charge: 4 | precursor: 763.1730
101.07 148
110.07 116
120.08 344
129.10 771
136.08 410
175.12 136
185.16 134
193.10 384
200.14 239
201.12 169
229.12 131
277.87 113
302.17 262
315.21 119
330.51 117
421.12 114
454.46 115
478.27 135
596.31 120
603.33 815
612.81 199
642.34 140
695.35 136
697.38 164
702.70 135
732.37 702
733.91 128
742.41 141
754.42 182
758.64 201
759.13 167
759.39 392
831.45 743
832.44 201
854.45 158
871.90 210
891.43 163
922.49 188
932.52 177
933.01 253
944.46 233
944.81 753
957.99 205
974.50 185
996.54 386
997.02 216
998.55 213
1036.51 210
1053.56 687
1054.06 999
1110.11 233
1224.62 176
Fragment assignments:
- 1054.06: b_19(2+) 13C
- 603.33: y_5
- 831.45: y_7
- 732.37: y_6
- 1053.56: b_19(2+)
- 996.54: b_18(2+)
- 120.08: immonium F
- 302.17: y_5(2+)
- 933.01: b_17(2+) 13C
- 200.14: b_2
- 1110.11: b_20(2+)
- 997.02: y_17(2+)
- 758.64: precursor-18(4+)
- 932.52: b_17(2+)
- 101.07: immonium Q
- 642.34: y_11-18(2+)
- 175.12: y_1
- 702.70: b_19(3+)
Top hit: AKLLSEKDATAIRGFFDQNLVEPVTMR
Probability correct: 90%
PTMs: none
Calculated monoisotopic mass: 3048.6066 Da
Mass error: +18.4 ppm
Share of listed intensity explained: 48%
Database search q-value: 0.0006
From protein: Glutaredoxin-related protein (DEACI_1336, A0A8S0W7Q1)
Position in protein: 2-28

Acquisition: Material from Acididesulfobacillus acetoxydans was analysed. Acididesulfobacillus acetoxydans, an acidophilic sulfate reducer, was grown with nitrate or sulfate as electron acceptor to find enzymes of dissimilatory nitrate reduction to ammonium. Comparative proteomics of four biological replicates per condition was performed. Sample details: strain: DSM 29876; material: cells; medium: anoxic basal medium with glycerol and yeast extract; time: mid-exponential phase; treatment: sulfate as electron acceptor (20 mM sulfate). The protease used was trypsin. Mass spectrometer: Orbitrap Exploris 480. Fragmentation method: HCD.